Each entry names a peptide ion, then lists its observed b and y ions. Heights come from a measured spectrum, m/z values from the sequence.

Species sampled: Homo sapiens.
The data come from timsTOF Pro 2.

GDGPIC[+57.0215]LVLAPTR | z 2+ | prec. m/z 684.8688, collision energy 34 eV
327.130[14] = b4
373.219[51] = y3
440.214[53] = b5
444.257[100] = y4
557.341[57] = y5
600.245[7] = b6
656.409[59] = y6
713.329[23] = b7
769.493[34] = y7
812.397[12] = b8
929.524[35] = y8
996.518[6] = b10
1042.608[8] = y9
1311.709[15] = y12

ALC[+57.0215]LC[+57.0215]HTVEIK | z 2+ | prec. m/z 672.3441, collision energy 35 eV
260.197[12] = y2
345.159[54] = b3
458.243[32] = b4
488.308[19] = y4
589.356[62] = y5
618.274[12] = b5
726.414[79] = y6
755.333[12] = b6
856.380[43] = b7
886.445[43] = y7
999.529[31] = y8
1084.491[35] = b9
1159.560[100] = y9
1197.575[41] = b10

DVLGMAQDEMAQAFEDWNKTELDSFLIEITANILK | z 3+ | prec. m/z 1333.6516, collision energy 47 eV
516.249[49] = b5
558.361[11] = y5
659.409[39] = y6
901.535[48] = y8
1014.619[100] = y9
1031.575[70] = y18++
1127.703[77] = y10
1161.491[41] = b11
1320.184[28] = y22++
1419.732[13] = y24++
1476.831[34] = y13
1493.168[43] = b26++
1670.773[59] = b29++

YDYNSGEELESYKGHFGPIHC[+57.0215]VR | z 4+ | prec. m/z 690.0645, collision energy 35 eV
274.187[35] = y2
279.098[90] = b2
286.142[60] = y4++
391.211[32] = y6++
419.721[39] = y7++
434.218[18] = y3
442.161[7] = b3
493.255[15] = y8++
556.204[10] = b4
561.785[38] = y9++
571.277[100] = y4
590.296[81] = y10++
654.343[51] = y11++
684.361[14] = y5
700.257[32] = b6
735.875[8] = y12++
779.391[23] = y13++
781.414[37] = y6
829.300[37] = b7
838.435[36] = y7
843.912[38] = y14++
900.454[30] = y15++
958.342[22] = b8
964.975[33] = y16++
985.504[29] = y8
1029.497[32] = y17++
1058.007[35] = y18++
1101.523[14] = y19++
1122.562[14] = y9
1179.584[14] = y10
1200.469[40] = b10
1307.679[32] = y11
1470.742[16] = y12

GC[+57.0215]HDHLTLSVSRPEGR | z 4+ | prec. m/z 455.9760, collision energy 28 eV
355.118[68] = b3
360.648[25] = b6++
400.722[45] = y7++
444.238[26] = y8++
458.236[84] = y4
470.145[48] = b4
500.780[100] = y9++
551.304[79] = y10++
607.204[49] = b5
607.846[32] = y11++
614.337[58] = y5
800.437[33] = y7
887.469[11] = y8

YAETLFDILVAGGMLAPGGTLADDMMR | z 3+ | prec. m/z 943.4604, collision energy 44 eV
582.263[42] = y11++
667.254[31] = y5
738.291[54] = y6
953.461[100] = b8
1163.518[31] = y11
1165.614[14] = b10
1234.555[54] = y12
1297.637[14] = y25++

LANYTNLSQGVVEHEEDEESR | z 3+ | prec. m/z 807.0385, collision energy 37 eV
299.171[72] = b3
462.235[43] = b4
520.236[40] = y4
629.763[42] = y10++
679.297[51] = y11++
790.409[40] = b7
928.917[100] = y16++
979.440[92] = y17++
1030.407[19] = y8
1122.998[42] = b20++
1159.450[91] = y9
1258.518[21] = y10
1357.587[21] = y11

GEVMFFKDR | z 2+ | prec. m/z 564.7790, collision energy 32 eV
187.071[19] = b2
286.140[17] = b3
290.146[48] = y2
418.241[51] = y3
565.309[97] = y4
712.378[100] = y5
843.418[72] = y6
942.487[37] = y7
954.439[7] = b8

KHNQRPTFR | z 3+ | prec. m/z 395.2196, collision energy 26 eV
266.161[4] = b2
322.187[7] = y2
338.698[10] = y5++
380.204[12] = b3
381.212[8] = b6++
402.727[16] = y6++
423.235[25] = y3
459.749[100] = y7++
505.270[11] = b8++
508.263[8] = b4
520.288[75] = y4
528.278[99] = y8++
664.364[7] = b5
676.389[4] = y5
761.417[7] = b6
804.448[2] = y6
918.490[2] = y7
1009.533[4] = b8

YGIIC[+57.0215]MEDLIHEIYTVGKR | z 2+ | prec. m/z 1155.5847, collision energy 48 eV
447.260[13] = b4
560.352[20] = y5
836.499[24] = y7
965.541[21] = y8
1095.485[100] = b9
1102.600[36] = y9
1208.569[73] = b10
1215.684[11] = y10
1474.671[36] = b12

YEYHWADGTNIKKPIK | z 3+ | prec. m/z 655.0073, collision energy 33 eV
260.197[51] = y2
293.113[56] = b2
307.223[50] = y5++
357.250[47] = y3
420.787[100] = y7++
483.193[75] = b7++
485.345[27] = y4
499.821[48] = y9++
557.335[27] = y10++
593.235[23] = b4
613.440[12] = y5
685.893[27] = y12++
726.524[16] = y6
754.423[40] = y13++
803.886[55] = b13++
835.954[65] = y14++
840.567[59] = y7
850.352[25] = b6
908.954[25] = b15++
965.379[34] = b7
998.636[52] = y9
1113.663[35] = y10
1237.491[47] = b10
1370.779[12] = y12
1478.670[25] = b12